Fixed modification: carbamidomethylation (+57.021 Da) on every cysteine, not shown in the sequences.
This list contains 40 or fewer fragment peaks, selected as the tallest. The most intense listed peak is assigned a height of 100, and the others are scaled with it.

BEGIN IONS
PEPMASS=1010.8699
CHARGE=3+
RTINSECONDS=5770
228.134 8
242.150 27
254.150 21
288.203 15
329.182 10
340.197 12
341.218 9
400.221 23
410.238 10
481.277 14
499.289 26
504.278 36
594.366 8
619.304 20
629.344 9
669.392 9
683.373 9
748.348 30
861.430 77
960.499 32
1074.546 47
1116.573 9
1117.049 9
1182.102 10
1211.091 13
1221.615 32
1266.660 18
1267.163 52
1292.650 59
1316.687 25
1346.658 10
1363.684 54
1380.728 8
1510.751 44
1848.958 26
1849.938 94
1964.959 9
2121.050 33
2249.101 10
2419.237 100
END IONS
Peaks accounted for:
2419.237 → y(22)
1849.938 → y(16)
861.430 → y(7)
1292.650 → y(11)
1363.684 → y(12)
1267.163 → y(23)^2+ 13C
1074.546 → y(9)
1510.751 → y(13)
504.278 → y(4)
2121.050 → y(19)
1221.615 → y(10)
960.499 → y(8)
748.348 → y(6)
242.150 → int(IQ)
499.289 → b(5)
400.221 → b(4)
254.150 → b(3)-H2O
619.304 → y(5)
1266.660 → y(23)^2+
288.203 → y(2)
481.277 → b(5)-H2O
340.197 → int(PNK)
2249.101 → y(20)
329.182 → int(SIQ)
1346.658 → y(12)-NH3
341.218 → int(IQV)
629.344 → int(PNKFAA)
1964.959 → y(17)
669.392 → b(7)
594.366 → b(6)-H2O
228.134 → int(QV)
Best hit: ASIQVLGLQGVDPNKFAAFNVLEDSELR
Confidence: 0.99
Next best: none found
Mods: none
Calculated monoisotopic mass: 3029.5822 Da
Error: +1.9 ppm
Matched intensity: 89%
Bonds covered: 19 of 27
Protein: Monothiol glutaredoxin-5, mitochondrial (SMACR_04488, A0A8S9A1R8)
Precursor neutral mass: 3029.588 Da
Stretches of unproven order: A1-Q4, G10-V11, P13-K15, S25-E26, L27-R28

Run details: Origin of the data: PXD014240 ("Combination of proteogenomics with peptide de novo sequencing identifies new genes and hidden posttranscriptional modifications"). Sampled organism(s): Sordaria macrospora. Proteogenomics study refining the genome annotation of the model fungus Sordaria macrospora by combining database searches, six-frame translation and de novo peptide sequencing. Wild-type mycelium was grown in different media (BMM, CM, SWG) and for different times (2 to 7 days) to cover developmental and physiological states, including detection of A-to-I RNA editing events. The digest was prepared with trypsin.